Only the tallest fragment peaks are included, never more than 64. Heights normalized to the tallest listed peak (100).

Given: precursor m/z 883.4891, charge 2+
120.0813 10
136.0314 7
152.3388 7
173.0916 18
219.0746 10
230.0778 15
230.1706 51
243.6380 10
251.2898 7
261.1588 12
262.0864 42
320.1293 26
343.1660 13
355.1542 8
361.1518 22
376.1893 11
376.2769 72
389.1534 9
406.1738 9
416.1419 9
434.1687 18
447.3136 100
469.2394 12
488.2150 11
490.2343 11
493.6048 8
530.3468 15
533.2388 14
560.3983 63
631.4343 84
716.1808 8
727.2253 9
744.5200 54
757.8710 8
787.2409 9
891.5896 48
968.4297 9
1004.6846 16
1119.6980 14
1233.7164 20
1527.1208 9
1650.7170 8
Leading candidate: TAM(ox)NVNDLFLAIAK(tmt)
Confidence: 99%
Alternatives: none close
Modifications: oxidation on M3 and a TMT 6/10/11-plex tag on K14
Theoretical neutral mass: 1764.9647 Da
Precursor mass error: -0.6 ppm
Explained intensity: 77%
Protein: Ras-related protein Rab-5B (Rab5b, P61021)
Order taken from the database: T1-A2, D7-L8
Identified fragments:
* 120.0813 = Imm-F
* 173.0916 = b2
* 230.0778 = internal ND
* 230.1706 = whole tag
* 261.1588 = internal LF
* 262.0864 = internal M(ox)N
* 320.1293 = b3
* 361.1518 = internal M(ox)NV
* 376.1893 = internal DLF
* 376.2769 = y1
* 406.1738 = a4
* 434.1687 = b4
* 447.3136 = y2
* 469.2394 = b5-CH4SO
* 490.2343 = internal NDLF
* 533.2388 = b5
* 560.3983 = y3
* 631.4343 = y4
* 744.5200 = y5
* 891.5896 = y6
* 1119.6980 = y8

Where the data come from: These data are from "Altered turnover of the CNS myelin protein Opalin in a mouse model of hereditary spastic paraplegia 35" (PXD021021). The sample material stems from Mus musculus. The study asks how loss of fatty acid 2-hydroxylase (FA2H), the cause of spastic paraplegia 35, changes the protein make-up of central nervous system myelin. Brain myelin from wild-type and FA2H knockout mice aged 6, 13 and 17 months was compared by TMT-labelled quantitative proteomics. Experimental condition: material: brain myelin; mixed conditions: wild type and FA2H knockout at 6, 13 and 17 months. Digestion: trypsin. These spectra were measured on LTQ Orbitrap Velos. Charge deconvolution was applied to those fragments whose charge was readable.